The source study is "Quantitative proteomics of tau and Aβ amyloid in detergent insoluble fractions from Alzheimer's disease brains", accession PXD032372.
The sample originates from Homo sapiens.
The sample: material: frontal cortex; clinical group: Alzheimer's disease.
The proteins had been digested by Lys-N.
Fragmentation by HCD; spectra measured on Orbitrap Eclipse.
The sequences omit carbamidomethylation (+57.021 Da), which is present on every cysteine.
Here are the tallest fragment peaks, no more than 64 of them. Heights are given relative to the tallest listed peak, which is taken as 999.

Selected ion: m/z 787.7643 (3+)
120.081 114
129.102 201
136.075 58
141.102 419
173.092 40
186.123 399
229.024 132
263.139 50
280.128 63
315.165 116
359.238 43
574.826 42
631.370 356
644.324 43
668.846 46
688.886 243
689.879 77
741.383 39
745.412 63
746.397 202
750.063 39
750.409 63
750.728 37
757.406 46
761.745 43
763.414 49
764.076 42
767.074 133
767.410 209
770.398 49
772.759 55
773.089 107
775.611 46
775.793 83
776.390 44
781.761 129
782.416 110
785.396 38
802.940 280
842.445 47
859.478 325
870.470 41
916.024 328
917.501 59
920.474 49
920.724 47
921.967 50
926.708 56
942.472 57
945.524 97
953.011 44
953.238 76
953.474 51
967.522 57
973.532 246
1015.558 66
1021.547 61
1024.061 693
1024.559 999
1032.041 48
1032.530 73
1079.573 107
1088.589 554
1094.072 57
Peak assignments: 631.37: y11^2, 688.89: y12^2 +D, 746.40: y13^2 +D, 802.94: y14^2 +L, 859.48: y15^2 +L, 916.02: y16^2 +L, 973.53: y17^2 +D, 1024.06: y18^2 +T, 1088.59: y19^2 +E, 186.12: b2 +GK, 315.17: b3 +E, 644.32: b6 +TDL, 757.41: b7 +L, 745.41: y6-17, 945.52: y8-17, 1079.57: y19-18^2, 781.76: p-18^3, 120.08: imm(F), 1024.56: y18^2+i
Candidates: {"GKETDLLLDDSLVSIFGNRRL": "good"}
Chemical formula: C103H173N29O34
Monoisotopic mass: 2360.2700 Da
Mass error: +0.5 ppm
Explained intensity: 62%
Backbone bonds with an ion: 9 of 20